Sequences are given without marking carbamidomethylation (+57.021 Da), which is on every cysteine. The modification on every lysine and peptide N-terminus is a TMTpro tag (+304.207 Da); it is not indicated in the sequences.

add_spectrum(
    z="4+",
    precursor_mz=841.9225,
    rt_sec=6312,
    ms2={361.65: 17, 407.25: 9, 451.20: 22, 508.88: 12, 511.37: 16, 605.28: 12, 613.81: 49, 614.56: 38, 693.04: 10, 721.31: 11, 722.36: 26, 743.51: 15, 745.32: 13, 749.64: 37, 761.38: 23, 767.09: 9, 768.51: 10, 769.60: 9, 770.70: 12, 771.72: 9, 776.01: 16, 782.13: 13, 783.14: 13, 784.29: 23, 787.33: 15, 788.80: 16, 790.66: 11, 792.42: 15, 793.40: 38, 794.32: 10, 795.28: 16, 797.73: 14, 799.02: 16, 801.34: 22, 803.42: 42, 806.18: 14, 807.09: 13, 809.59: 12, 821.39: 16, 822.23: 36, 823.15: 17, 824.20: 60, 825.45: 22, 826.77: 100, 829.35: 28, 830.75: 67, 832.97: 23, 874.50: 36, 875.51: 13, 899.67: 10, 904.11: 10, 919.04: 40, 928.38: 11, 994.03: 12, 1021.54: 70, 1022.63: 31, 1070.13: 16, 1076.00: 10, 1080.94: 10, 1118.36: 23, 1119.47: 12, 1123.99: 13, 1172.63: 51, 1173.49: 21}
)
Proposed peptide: VDLELFPSPDM[Oxidation]ECADVPLLT[Phospho]PSSK (confidence 0.80)
Interpreted peaks: y4^2 (361.65), y1 (451.20), y6^2 (508.88), y8^2 (613.81), y9-H3PO4^2 (614.56), y4 (722.36), b4 (761.38), y12-H3PO4^2 (787.33), b5 (874.50), b5 iso1 (875.51), b6 (1021.54), b6 iso1 (1022.63), b16^2 (1070.13), y16^2 (1080.94), y17^2 (1123.99), y18^2 (1172.63)

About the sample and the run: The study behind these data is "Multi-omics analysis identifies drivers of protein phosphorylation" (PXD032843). Organism of origin: Mus musculus. The sample: strain: Collaborative Cross strains (mixed in multiplex); material: kidney; treatment: fasted 6 hours; extract: Fe-NTA phosphopeptide enrichment; multiplexed samples: male and female mice of 58 Collaborative Cross strains plus pooled reference. Digestion protease: Lys-C. The experiment used CID for fragmentation. MS2 resolution: low (0.5 m/z tolerance).